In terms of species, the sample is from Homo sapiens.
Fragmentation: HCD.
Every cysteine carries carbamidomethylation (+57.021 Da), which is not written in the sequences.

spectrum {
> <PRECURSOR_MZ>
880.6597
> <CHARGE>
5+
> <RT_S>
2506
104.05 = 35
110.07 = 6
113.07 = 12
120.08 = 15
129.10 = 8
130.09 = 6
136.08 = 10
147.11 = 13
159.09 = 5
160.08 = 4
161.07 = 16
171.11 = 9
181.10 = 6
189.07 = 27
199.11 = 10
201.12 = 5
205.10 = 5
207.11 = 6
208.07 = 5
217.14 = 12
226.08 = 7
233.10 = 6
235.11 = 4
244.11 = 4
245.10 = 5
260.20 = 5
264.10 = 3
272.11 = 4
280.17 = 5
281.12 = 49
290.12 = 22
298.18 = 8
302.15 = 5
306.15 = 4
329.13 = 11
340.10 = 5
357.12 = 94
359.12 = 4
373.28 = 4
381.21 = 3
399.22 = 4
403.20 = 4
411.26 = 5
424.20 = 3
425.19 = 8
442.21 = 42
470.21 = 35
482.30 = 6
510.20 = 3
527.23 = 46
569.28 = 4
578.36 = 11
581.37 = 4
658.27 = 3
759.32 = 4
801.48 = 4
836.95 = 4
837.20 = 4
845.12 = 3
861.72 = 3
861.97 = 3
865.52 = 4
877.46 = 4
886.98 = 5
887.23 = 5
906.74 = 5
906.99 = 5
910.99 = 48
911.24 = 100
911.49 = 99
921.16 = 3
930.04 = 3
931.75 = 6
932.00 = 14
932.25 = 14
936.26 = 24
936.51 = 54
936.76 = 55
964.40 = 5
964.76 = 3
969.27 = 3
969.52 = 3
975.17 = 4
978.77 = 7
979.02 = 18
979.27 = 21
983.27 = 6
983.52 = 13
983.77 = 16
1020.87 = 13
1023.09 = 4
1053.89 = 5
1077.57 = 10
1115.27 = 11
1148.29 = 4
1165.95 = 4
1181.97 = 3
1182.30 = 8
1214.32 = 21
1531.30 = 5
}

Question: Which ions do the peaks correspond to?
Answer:
b(3)	357.12
b(5)	527.23
a(4)	442.21
b(4)	470.21
imm M	104.05
int GMT	290.12
y(31)^3	1214.32
imm F	120.08
y(1)	147.11
y(25)^3	1020.87
y(10)^2	578.36
y(28)^3	1115.27
a(3)	329.13
y(27)^3	1077.57
imm Y	136.08
y(30)^3 isotope	1182.30
y(1)-H2O	129.10
int PTV	298.18
b(2)	226.08
y(1)-NH3	130.09
imm H	110.07
int PTVIA	482.30
int PTV-H2O	280.17
b(2)-H2O	208.07
int PTVI	411.26
b(3)-NH3	340.10
y(2)	260.20
imm W	159.09
y(26)^3	1053.89
int MIG	302.15
int TPTV	399.22
y(24)^3	975.17
b(7)	759.32
y(3)	373.28
int PTVIAV	581.37
y(17)^2	1023.09
int GMT-H2O	272.11
y(15)^2	865.52
y(29)^3	1148.29
int IGMT	403.20
y(14)^2	801.48
y(16)^2	930.04
b(6)	658.27
b(5)-NH3	510.20
y(30)^3	1181.97

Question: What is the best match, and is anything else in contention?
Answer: [Gln->pyro-Glu]-QNMIGMTPTVIAVHYLDETEQWEKFGLEKRQGALELIK (prob. 0.99)

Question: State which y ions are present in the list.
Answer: y1, y2, y3, y10, y14, y15, y16, y17, y24, y25, y26, y27, y28, y29, y30 and y31.

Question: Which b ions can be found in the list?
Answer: b2, b3, b4, b5, b6 and b7.